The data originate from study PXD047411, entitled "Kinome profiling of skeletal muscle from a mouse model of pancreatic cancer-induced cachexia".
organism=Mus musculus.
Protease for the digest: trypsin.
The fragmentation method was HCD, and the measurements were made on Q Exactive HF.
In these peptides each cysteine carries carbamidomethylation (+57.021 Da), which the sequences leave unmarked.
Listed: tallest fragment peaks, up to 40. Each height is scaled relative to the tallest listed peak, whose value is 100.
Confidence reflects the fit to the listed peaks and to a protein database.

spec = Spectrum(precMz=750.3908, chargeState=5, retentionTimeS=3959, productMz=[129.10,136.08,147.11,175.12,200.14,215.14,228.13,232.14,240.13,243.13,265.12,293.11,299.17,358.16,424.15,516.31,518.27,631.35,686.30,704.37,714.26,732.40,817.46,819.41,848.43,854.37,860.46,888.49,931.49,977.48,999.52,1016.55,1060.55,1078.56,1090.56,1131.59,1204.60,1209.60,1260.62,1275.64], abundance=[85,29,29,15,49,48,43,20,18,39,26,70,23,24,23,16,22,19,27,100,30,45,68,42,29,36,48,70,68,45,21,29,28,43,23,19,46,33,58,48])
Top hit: ITEKPSPPEKLGVTSVSKDSVSLSWLKPEHDGGSR [toss-up]
Ion assignments:
* 175.12 = y1
* 854.37 = y8
* 1060.55 = y30+++
* 215.14 = b2